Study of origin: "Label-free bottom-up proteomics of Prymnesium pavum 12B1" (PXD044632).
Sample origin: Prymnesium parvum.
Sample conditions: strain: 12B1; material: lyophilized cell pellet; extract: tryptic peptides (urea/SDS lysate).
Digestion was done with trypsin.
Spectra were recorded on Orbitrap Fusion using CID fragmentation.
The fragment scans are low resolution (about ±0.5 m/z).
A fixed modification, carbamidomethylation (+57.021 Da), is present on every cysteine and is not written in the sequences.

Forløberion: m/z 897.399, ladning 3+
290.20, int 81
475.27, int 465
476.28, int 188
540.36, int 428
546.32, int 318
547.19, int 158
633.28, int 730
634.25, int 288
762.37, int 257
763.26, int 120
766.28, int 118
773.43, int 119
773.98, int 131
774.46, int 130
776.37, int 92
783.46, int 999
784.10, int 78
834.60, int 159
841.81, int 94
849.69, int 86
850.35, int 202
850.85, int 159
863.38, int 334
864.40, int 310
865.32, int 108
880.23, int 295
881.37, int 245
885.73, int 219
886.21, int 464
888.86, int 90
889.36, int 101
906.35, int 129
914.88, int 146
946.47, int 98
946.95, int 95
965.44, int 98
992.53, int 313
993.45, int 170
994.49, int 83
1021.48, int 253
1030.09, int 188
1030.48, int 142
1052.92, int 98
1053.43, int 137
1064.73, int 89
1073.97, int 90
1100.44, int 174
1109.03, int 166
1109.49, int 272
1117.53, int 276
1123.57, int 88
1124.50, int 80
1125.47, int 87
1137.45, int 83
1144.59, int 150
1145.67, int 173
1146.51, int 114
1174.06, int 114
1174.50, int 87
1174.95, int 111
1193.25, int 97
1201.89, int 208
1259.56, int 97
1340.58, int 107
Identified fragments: 290.20 -> y2 +DR, 475.27 -> y4 +GQ, 546.32 -> y5 +A, 633.28 -> y6 +S, 762.37 -> y7 +E, 863.38 -> y8 +T, 992.53 -> y9 +E, 1123.57 -> y10 +M, 888.86 -> y16++, 1259.56 -> y23++, 784.10 -> b15++, 783.46 -> b8-NH3, 476.28 -> y4 iso1, 634.25 -> y6 iso1, 763.26 -> y7 iso1, 993.45 -> y9 iso1
Best hit: ATTALENVNEHTATNMETESAGQDR
Chance of being right: 98%
Elemental formula: C106H172N34O46S | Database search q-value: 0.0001 | Protein: Serine/threonine-protein phosphatase (AB1Y20_015280, A0AB34K029) | Protein positions: 684-708 | Protein's organism: Prymnesium parvum | Observed mass: 2689.175 Da | Order not fixed by the main ion series: A1-T2, T3-N9, E10-N15, G22-Q23, D24-R25